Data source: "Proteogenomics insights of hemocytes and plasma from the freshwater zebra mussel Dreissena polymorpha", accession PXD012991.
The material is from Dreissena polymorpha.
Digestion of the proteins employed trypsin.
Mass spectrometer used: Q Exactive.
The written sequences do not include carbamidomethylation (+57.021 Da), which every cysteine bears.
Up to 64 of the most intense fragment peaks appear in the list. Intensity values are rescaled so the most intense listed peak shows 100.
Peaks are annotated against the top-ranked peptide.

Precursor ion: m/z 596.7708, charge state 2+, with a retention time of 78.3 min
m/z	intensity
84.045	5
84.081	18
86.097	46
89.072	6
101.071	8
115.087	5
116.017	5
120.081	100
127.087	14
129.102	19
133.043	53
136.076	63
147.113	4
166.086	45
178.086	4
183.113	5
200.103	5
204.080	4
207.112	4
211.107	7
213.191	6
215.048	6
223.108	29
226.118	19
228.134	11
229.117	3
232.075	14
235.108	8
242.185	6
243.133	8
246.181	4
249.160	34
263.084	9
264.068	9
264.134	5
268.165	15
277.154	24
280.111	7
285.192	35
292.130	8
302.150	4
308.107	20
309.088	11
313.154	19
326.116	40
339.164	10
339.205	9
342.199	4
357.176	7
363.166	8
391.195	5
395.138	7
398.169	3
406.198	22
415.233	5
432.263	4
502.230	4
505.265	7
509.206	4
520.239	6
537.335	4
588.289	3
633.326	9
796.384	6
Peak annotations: 84.045 imm(E-H2O) | 86.097 imm(L/I) | 101.071 imm(Q) | 120.081 imm(F) | 133.043 imm(C(cam)) | 136.076 imm(Y) | 166.086 y1 | 204.080 internal-AC-CO | 207.112 internal-YA-CO | 211.107 internal-EV-H2O | 228.134 internal-VQ | 229.117 internal-EV | 232.075 internal-AC | 235.108 internal-YA | 243.133 internal-LE | 249.160 a2 | 264.134 internal-QY-CO | 277.154 b2 | 292.130 internal-QY | 308.107 y2-H2O | 326.116 y2 | 339.164 internal-EVQ-H2O | 342.199 internal-LEV | 357.176 internal-EVQ | 363.166 internal-QYA | 391.195 internal-VQY | 395.138 internal-YAC | 406.198 b3 | 505.265 b4 | 520.239 internal-EVQY | 633.326 b5 | 796.384 b6
Putative peptide: YLEVQYACF (confidence 99%)
PTMs: only the fixed ones; Molecular formula: C56H77N11O16S; Theoretical neutral mass: 1191.5270 Da; Error: +0.0 ppm; Intensity explained: 67%; Cleavages seen: 7 of 8; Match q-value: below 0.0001; Measured neutral mass: 1191.527 Da